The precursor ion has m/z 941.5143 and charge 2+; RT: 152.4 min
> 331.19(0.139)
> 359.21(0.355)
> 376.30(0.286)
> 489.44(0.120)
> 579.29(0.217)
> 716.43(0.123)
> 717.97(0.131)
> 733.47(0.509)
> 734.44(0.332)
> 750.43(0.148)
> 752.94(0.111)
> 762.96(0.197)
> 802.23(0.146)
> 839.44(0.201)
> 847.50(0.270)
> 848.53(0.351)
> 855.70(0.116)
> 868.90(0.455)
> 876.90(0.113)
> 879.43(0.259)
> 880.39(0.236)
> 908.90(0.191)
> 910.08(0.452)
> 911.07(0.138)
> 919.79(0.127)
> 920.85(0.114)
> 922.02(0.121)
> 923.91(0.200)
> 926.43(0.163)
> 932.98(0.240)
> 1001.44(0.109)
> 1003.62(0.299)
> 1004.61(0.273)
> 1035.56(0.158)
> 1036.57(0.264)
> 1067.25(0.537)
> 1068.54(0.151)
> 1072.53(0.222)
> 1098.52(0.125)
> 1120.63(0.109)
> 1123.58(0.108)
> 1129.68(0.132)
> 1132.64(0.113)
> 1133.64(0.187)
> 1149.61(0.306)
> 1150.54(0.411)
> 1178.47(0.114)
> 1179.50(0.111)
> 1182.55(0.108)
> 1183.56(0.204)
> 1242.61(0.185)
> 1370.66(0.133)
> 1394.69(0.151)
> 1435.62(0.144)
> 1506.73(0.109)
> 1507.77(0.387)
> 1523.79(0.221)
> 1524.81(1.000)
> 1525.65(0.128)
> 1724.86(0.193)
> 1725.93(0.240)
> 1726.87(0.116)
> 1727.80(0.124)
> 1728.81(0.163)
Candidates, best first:
#1 (tmt)-EPYMEGVNPFIK(tmt) (99%)
Mods: a TMT 6/10/11-plex tag on the N-terminus and a TMT 6/10/11-plex tag on K12
Elemental formula: C82[13C]8H138N16[15N]2O23S
Monoisotopic mass: 1881.0112 Da
Precursor mass error: +1.5 ppm
Share of listed intensity explained: 25%
Bond coverage: 7 of 11
From protein: Ras GTPase-activating protein 1 (RASA1, P20936)
Residues: 950-961
Order not shown by the fragments: P2-M4, G6-V7, P9-F10
Ions assigned: 331.19 = a1 | 359.21 = b1 | 376.30 = y1 | 489.44 = y2 | 716.43 = y4-NH3 | 733.47 = y4 | 750.43 = b4 | 847.50 = y5 | 879.43 = b5 | 1003.62 = y7 | 1035.56 = b7 | 1132.64 = y8 | 1149.61 = b8 | 1506.73 = b11 | 1523.79 = y11

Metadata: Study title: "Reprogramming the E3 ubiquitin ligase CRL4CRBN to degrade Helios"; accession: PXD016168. This one is from Homo sapiens. enzyme=trypsin. Mass spectrometer Orbitrap Fusion Lumos, fragmentation CID. Fragment masses are of low resolution, good to about 0.5 m/z.